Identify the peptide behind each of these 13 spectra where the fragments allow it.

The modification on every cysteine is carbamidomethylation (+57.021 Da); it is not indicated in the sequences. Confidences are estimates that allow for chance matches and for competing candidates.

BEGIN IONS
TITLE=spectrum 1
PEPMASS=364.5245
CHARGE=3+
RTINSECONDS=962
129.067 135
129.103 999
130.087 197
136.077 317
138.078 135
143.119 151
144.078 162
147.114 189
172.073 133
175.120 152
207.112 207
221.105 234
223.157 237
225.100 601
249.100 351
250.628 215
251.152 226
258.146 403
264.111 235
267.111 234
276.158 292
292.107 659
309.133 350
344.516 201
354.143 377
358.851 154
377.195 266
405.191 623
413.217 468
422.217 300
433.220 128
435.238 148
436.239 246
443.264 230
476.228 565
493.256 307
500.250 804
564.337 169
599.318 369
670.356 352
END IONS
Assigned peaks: [(147.11, "y1 +K"), (276.16, "y2 +E"), (413.22, "y3 +H"), (207.11, "y3++"), (500.25, "y4 +S"), (250.63, "y4++"), (599.32, "y5 +V"), (670.36, "y6 +A"), (172.07, "b1 +[Carbamyl]-Q"), (309.13, "b2 +H"), (422.22, "b3 +L"), (493.26, "b4 +A"), (129.10, "y1-H2O"), (130.09, "y1-NH3"), (258.15, "y2-H2O"), (292.11, "b2-NH3"), (405.19, "b3-NH3"), (476.23, "b4-NH3"), (144.08, "a1"), (358.85, "prec-NH3+++"), (223.16, "int. HL-CO"), (225.10, "int. SH"), (249.10, "int. HE-H2O"), (251.15, "int. HL"), (267.11, "int. HE"), (354.14, "int. SHE")]
Suggested sequence: [Carbamyl]-QHLAVSHEK
Estimated confidence: 65%
Other contenders: something else (35%)

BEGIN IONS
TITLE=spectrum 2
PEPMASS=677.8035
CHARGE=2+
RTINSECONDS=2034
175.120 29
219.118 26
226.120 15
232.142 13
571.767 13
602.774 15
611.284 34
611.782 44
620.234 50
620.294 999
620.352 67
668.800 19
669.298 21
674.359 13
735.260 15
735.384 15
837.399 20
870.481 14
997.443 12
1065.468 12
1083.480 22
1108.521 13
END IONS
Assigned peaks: no assignments
Suggested sequence: none found

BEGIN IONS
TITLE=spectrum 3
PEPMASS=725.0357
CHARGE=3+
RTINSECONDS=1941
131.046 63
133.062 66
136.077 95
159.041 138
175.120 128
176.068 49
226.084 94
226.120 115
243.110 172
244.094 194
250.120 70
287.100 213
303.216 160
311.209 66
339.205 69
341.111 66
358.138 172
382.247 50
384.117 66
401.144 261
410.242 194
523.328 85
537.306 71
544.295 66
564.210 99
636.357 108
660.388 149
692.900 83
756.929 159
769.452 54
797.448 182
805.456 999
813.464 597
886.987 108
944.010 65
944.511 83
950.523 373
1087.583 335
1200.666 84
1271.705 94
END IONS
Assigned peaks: [(175.12, "y1 +R"), (303.22, "y2 +K"), (813.46, "y7"), (950.52, "y8 +H"), (1087.58, "y9 +H"), (544.30, "y9++"), (1200.67, "y10 +I"), (1271.71, "y11 +A"), (636.36, "y11++"), (692.90, "y12++ +I"), (756.93, "y14++ +GA"), (805.46, "y15++ +P"), (886.99, "y16++ +Y"), (944.01, "y17++ +N"), (159.04, "b1 +[Carbamyl]-D"), (287.10, "b2 +Q"), (401.14, "b3 +N"), (564.21, "b4 +Y"), (384.12, "b3-NH3"), (131.05, "a1"), (226.12, "int. PGA"), (243.11, "int. QN"), (339.21, "int. PGAI"), (410.24, "int. PGAIA"), (523.33, "int. PGAIAI"), (136.08, "Y immonium"), (944.51, "y17++ isotope")]
Suggested sequence: [Carbamyl]-DQNYPGAIAIHHPNVAEKR
Estimated confidence: 85%
Other contenders: something else (15%)

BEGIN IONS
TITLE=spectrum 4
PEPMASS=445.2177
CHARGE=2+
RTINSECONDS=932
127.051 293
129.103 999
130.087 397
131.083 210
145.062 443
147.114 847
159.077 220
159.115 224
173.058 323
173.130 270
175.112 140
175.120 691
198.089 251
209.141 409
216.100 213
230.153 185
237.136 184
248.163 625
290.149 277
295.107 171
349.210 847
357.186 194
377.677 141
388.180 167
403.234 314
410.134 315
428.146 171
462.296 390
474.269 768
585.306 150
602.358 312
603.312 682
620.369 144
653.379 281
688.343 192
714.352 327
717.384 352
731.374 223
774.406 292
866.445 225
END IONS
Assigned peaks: [(147.11, "y1 +K"), (248.16, "y2 +T"), (349.21, "y3 +T"), (462.30, "y4 +I"), (620.37, "y6 +GT"), (717.38, "y7 +D[Dehydrated]"), (774.41, "y8 +G"), (173.06, "b2 +DG"), (428.15, "b5 +D[Dehydrated]GT"), (129.10, "y1-H2O"), (130.09, "y1-NH3"), (230.15, "y2-H2O"), (602.36, "y6-H2O"), (410.13, "b5-H2O"), (145.06, "a2"), (131.08, "int. GT-CO"), (159.08, "int. GT")]
Suggested sequence: DGD[Dehydrated]GTITTK
Estimated confidence: 70%
Other contenders: DGDGT[Dehydrated]ITTK (20%)

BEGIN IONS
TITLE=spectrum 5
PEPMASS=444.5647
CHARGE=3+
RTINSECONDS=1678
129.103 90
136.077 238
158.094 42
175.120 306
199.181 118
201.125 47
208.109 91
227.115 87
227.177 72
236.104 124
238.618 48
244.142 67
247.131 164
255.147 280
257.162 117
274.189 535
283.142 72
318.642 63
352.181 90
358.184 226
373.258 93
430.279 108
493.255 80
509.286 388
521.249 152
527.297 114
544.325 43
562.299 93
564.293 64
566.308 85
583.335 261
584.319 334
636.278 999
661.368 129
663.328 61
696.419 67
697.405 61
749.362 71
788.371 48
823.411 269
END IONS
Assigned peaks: no assignments
Suggested sequence: none found

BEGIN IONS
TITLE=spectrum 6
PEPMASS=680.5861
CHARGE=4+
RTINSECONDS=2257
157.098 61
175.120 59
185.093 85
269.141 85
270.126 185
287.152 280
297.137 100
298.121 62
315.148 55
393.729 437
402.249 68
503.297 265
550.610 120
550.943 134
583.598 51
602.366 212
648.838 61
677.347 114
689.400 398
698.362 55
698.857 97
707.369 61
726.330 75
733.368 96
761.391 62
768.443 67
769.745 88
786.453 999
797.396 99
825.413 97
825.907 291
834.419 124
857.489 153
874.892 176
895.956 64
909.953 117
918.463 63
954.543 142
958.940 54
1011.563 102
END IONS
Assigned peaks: [(175.12, "y1 +R"), (402.25, "y3 +LN"), (503.30, "y4 +T"), (602.37, "y5 +V"), (689.40, "y6 +S"), (786.45, "y7 +P"), (393.73, "y7++"), (857.49, "y8 +A"), (954.54, "y9 +P"), (1011.56, "y10 +G"), (315.15, "b2 +QW"), (707.37, "b12++"), (768.44, "y7-H2O"), (297.14, "b2-H2O"), (298.12, "b2-NH3"), (698.36, "b12-H2O++"), (698.86, "b12-NH3++"), (834.42, "b15-H3PO4++"), (874.89, "b15-NH3++"), (918.46, "b17-H3PO4++"), (958.94, "b17-NH3++"), (287.15, "a2"), (157.10, "int. PS-CO"), (185.09, "int. PS")]
Suggested sequence: QWPARPGLQHQNS[Phospho]QGPAPSVTLNR
Estimated confidence: 70%
Other contenders: something else (30%)

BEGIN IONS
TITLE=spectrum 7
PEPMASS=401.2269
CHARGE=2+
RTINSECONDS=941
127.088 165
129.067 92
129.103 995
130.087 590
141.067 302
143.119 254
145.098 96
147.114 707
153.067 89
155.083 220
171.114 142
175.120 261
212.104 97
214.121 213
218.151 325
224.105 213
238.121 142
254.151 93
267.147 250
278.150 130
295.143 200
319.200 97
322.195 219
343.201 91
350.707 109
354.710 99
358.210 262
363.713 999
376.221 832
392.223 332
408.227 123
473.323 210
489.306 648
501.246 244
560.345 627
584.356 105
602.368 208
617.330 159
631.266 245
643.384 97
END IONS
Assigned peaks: [(147.11, "y1 +K"), (218.15, "y2 +A"), (319.20, "y3 +T"), (376.22, "y4 +G"), (489.31, "y5 +I"), (560.35, "y6 +A"), (643.38, "y7 +T[Dehydrated]"), (322.20, "y7++"), (129.10, "y1-H2O"), (130.09, "y1-NH3"), (358.21, "y4-H2O"), (363.71, "y8-H2O++"), (141.07, "b2-H2O"), (224.11, "b3-H2O"), (295.14, "b4-H2O"), (408.23, "b5-H2O"), (214.12, "a3"), (392.22, "prec-H2O++"), (127.09, "int. T[Dehydrated]A-CO"), (143.12, "int. IG-CO"), (155.08, "int. T[Dehydrated]A"), (171.11, "int. IG"), (343.20, "int. AIGT")]
Suggested sequence: GTT[Dehydrated]AIGTAK
Estimated confidence: 75%
Other contenders: GT[Dehydrated]TAIGTAK (15%)

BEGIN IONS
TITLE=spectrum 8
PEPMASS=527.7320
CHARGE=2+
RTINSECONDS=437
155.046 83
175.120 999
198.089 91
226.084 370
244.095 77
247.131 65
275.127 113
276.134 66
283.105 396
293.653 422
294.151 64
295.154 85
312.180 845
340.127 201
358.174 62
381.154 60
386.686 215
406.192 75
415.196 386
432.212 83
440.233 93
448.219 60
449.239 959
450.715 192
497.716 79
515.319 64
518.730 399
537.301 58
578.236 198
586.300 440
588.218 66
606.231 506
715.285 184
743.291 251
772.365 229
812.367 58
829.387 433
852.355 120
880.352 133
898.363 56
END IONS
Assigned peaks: [(175.12, "y1 +R"), (312.18, "y2 +H"), (449.24, "y3 +H"), (586.30, "y4 +H"), (358.17, "y5++ +E"), (772.37, "y6 +G"), (386.69, "y6++"), (829.39, "y7 +G"), (415.20, "y7++"), (450.72, "y8++ +A"), (155.05, "b2 +GN[Ammonia-loss]"), (226.08, "b3 +A"), (283.11, "b4 +G"), (340.13, "b5 +G"), (606.23, "b7 +EH"), (743.29, "b8 +H"), (880.35, "b9 +H"), (295.15, "y2-NH3"), (432.21, "y3-NH3"), (812.37, "y7-NH3"), (406.19, "y7-H2O++"), (588.22, "b7-H2O"), (198.09, "a3"), (578.24, "a7"), (852.36, "a9"), (518.73, "prec-H2O++"), (244.10, "int. GGE"), (247.13, "int. HH-CO"), (275.13, "int. HH"), (381.15, "int. GGEH")]
Suggested sequence: GN[Ammonia-loss]AGGEHHHR
Estimated confidence: 75%
Other contenders: something else (25%)

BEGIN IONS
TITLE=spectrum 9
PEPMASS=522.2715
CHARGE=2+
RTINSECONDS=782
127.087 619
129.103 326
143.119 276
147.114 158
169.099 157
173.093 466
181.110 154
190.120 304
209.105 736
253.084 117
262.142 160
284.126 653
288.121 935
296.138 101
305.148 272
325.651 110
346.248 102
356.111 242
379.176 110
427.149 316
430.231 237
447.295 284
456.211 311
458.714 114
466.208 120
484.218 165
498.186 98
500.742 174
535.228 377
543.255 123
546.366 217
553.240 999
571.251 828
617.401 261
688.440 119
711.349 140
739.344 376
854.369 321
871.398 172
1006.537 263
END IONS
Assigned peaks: [(147.11, "y1 +K"), (346.25, "y3 +AK"), (447.30, "y4 +T"), (546.37, "y5 +V"), (617.40, "y6 +A"), (688.44, "y7 +A"), (356.11, "b3 +[Glu->pyro-Glu]-EDE"), (427.15, "b4 +A"), (498.19, "b5 +A"), (129.10, "y1-H2O")]
Suggested sequence: [Glu->pyro-Glu]-EDEAAVTAKK
Estimated confidence: 40%
Other contenders: something else (60%)

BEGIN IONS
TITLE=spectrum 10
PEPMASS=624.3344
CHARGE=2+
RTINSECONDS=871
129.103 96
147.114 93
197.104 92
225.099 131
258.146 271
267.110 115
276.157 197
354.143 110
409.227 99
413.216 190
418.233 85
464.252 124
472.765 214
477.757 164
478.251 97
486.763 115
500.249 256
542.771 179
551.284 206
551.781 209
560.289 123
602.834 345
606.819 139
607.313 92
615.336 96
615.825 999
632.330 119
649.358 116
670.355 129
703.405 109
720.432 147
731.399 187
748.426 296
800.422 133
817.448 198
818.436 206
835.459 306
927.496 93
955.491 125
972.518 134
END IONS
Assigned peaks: [(147.11, "y1 +K"), (276.16, "y2 +E"), (413.22, "y3 +H"), (500.25, "y4 +S"), (670.36, "y6 +AV"), (649.36, "b5"), (748.43, "b6 +V"), (835.46, "b7 +S"), (418.23, "b7++"), (972.52, "b8 +H"), (486.76, "b8++"), (551.28, "b9++ +E"), (129.10, "y1-H2O"), (258.15, "y2-H2O"), (632.33, "b5-NH3"), (731.40, "b6-NH3"), (817.45, "b7-H2O"), (818.44, "b7-NH3"), (409.23, "b7-H2O++"), (955.49, "b8-NH3"), (477.76, "b8-H2O++"), (478.25, "b8-NH3++"), (542.77, "b9-NH3++"), (720.43, "a6"), (615.34, "prec-H2O++"), (615.83, "prec-NH3++"), (197.10, "int. SH-CO"), (225.10, "int. SH"), (267.11, "int. HE"), (354.14, "int. SHE"), (551.78, "b9++ isotope")]
Suggested sequence: [Carbamyl]-RQHLAVSHEK
Estimated confidence: 80%
Other contenders: something else (20%)

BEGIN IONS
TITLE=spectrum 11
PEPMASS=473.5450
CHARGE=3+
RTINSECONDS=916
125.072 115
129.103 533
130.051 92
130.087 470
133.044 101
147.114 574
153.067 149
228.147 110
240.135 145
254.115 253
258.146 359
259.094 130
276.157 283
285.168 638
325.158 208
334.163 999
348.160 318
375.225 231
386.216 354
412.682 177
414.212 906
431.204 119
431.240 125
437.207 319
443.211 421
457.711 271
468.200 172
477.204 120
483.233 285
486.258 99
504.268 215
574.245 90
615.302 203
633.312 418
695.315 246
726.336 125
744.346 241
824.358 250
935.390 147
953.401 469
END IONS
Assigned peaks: [(147.11, "y1 +K"), (276.16, "y2 +E"), (375.23, "y3 +V"), (504.27, "y4 +E"), (633.31, "y5 +E"), (744.35, "y6 +E[Dehydrated]"), (228.15, "b2 +RA"), (285.17, "b3 +G"), (414.21, "b4 +E"), (574.25, "b5 +C"), (129.10, "y1-H2O"), (130.09, "y1-NH3"), (258.15, "y2-H2O"), (486.26, "y4-H2O"), (615.30, "y5-H2O"), (726.34, "y6-H2O"), (386.22, "a4"), (259.09, "int. EE"), (133.04, "C(cam) immonium")]
Suggested sequence: RAGECTE[Dehydrated]EEVEK
Estimated confidence: 75%
Other contenders: RAGECT[Dehydrated]EEEVEK (10%); something else (15%)

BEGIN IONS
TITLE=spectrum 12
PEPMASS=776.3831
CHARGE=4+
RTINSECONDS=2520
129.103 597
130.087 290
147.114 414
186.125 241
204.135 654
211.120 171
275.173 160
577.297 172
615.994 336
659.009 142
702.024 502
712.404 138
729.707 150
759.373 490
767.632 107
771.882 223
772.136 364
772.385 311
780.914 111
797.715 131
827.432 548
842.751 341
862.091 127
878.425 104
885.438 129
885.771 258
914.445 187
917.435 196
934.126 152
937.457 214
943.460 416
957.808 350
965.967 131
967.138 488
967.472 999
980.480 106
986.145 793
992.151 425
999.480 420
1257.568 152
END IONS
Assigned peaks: [(147.11, "y1 +K"), (204.14, "y2 +G"), (275.17, "y3 +A"), (577.30, "y7"), (917.44, "y10 +PQD"), (780.91, "y16++"), (615.99, "y18+++ +ER"), (659.01, "y19+++ +E"), (702.02, "y20+++ +E"), (759.37, "y22+++ +GD"), (797.72, "y23+++ +N[Deamidated]"), (878.43, "y25+++ +LE"), (712.40, "b6"), (827.43, "b7 +N[Deamidated]"), (999.48, "b9 +GD"), (1257.57, "b11 +EE"), (965.97, "b17++"), (842.75, "b22+++"), (885.44, "b24+++ +GA"), (914.45, "b25+++ +S"), (943.46, "b26+++ +S"), (967.14, "b27+++ +A"), (986.15, "b28+++ +G"), (129.10, "y1-H2O"), (130.09, "y1-NH3"), (186.13, "y2-H2O"), (211.12, "b2-NH3"), (771.88, "prec-H2O++++"), (772.14, "prec-NH3++++"), (772.39, "prec-NH3++++ isotope"), (885.77, "b24+++ isotope"), (967.47, "b27+++ isotope")]
Suggested sequence: ARIELEN[Deamidated]GDEEERFAAVVRPQDGASSAGK
Estimated confidence: 98%
Other contenders: n/a

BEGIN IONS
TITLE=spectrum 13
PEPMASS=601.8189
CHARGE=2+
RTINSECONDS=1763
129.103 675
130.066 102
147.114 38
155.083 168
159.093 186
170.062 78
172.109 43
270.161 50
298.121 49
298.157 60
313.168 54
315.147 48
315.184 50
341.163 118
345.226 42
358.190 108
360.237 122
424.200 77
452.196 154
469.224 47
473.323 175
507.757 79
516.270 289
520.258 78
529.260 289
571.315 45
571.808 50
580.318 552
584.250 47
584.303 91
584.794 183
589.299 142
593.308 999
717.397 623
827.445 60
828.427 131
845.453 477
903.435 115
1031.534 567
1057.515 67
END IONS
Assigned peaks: [(147.11, "y1 +K"), (360.24, "y3 +GR"), (473.32, "y4 +L"), (717.40, "y6 +DE"), (845.45, "y7 +Q"), (1031.53, "y8 +W"), (516.27, "y8++"), (172.11, "b1 +[Carbamyl]-K"), (358.19, "b2 +W"), (129.10, "y1-H2O"), (827.45, "y7-H2O"), (828.43, "y7-NH3"), (507.76, "y8-NH3++"), (341.16, "b2-NH3"), (469.22, "b3-NH3"), (584.25, "b4-NH3"), (520.26, "b8-NH3++"), (593.31, "prec-NH3++"), (315.15, "int. WQ"), (159.09, "W immonium")]
Suggested sequence: [Carbamyl]-KWQDELGRK
Estimated confidence: 90%
Other contenders: n/a

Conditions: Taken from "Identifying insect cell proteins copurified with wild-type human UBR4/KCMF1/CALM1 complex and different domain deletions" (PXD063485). The sample material stems from Trichoplusia ni. Conditions of this sample: strain: High Five cells; material: purified recombinant human UBR4/KCMF1/CALM1 complex with copurified insect proteins; extract: HisTrap affinity and size-exclusion purification. The peptides result from digestion with trypsin. Fragment spectra were generated by HCD and measured on Orbitrap Exploris 480.